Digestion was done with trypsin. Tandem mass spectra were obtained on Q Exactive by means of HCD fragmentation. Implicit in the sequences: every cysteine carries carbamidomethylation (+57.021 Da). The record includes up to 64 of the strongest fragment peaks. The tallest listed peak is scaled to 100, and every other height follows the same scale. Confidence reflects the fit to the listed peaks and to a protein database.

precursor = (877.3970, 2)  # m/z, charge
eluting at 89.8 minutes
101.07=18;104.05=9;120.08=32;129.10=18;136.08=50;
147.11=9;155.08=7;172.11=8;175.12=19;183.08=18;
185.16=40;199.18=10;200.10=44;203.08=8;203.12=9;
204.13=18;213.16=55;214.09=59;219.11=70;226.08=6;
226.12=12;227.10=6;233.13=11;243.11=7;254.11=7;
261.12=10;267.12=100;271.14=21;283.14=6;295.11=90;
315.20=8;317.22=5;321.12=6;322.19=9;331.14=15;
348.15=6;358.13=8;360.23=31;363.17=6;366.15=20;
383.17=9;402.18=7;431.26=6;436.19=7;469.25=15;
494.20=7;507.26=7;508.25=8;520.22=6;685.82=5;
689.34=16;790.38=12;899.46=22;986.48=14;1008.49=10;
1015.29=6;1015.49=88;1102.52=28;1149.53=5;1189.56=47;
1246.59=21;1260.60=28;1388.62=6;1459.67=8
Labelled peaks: a2 at 267.12; b2 at 295.11; y8 at 1015.49; immonium Y at 136.08; y10 at 1189.56; internal AQ at 200.10; immonium F at 120.08; y9 at 1102.52; y11 at 1260.60; internal AQA at 271.14; b3 at 366.15; y1 at 175.12; immonium Q at 101.07; y5 at 689.34; y3 at 469.25; internal MAQ at 331.14; internal PQ at 226.12; y6 at 790.38; y2 at 322.19; immonium M at 104.05; y8^2 at 508.25; internal MA at 203.08; internal AQ-CO at 172.11; y13 at 1459.67; b4 at 494.20; internal MAQA at 402.18; y12-H2O^2 at 685.82
Ranked matches:
1. YMAQASSPQTGYFFR, high, 99%
PTMs: none
Mass error: -7.7 ppm
Bond coverage: 11 of 14
Measured neutral mass: 1752.779 Da
Order not shown by the fragments: Y1-M2, P8-Q9, G11-Y12